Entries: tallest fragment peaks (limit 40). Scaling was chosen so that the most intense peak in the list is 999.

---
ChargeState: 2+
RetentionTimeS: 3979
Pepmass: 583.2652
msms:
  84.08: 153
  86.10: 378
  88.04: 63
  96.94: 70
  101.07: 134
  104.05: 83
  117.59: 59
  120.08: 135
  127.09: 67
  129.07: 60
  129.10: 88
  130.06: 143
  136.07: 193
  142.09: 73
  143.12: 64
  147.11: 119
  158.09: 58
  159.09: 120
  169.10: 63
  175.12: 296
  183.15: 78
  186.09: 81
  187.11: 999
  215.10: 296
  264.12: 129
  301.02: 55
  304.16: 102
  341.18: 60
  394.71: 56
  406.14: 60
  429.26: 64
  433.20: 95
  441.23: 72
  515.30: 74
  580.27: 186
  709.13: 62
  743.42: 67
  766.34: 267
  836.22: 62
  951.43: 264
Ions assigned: 187.11 is a2, 215.10 is b2, 175.12 is y1, 766.34 is y5, 951.43 is y7, 580.27 is y4, 120.08 is imm. F, 101.07 is imm. Q, 159.09 is imm. W, 304.16 is y2, 433.20 is y3, 186.09 is internal-GQ, 88.04 is a1, 158.09 is y1-NH3
Proposed sequence: DVGQWFEER [almost certain, 99%]
Modified residues: none
Calculated monoisotopic mass: 1164.5200 Da
Explained intensity: 56%
Backbone bonds with an ion: 6 of 8
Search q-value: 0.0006
Source protein: DUF3047 domain-containing protein (NITMOv2_3649, A0A0K2GGH3)
Position in protein: 166-174
Organism: Nitrospira moscoviensis
Residues whose order the peaks leave open: D1-V2, G3-Q4

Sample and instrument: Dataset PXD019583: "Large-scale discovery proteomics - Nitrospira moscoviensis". The sample derives from Nitrospira moscoviensis. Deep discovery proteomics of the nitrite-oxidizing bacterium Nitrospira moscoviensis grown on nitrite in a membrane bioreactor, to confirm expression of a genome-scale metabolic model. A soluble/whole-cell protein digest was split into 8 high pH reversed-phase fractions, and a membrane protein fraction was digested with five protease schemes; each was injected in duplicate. The sample: run type: fraction series; strain: M-1; genome: NZ_CP011801.1; material: cells; medium: NOB mineral salts medium with nitrite; setting: membrane bioreactor, steady state; extract: soluble protein fraction, high pH reversed-phase fractionated; fraction: high pH fraction 3. The digest was prepared with trypsin. The instrument was Q Exactive.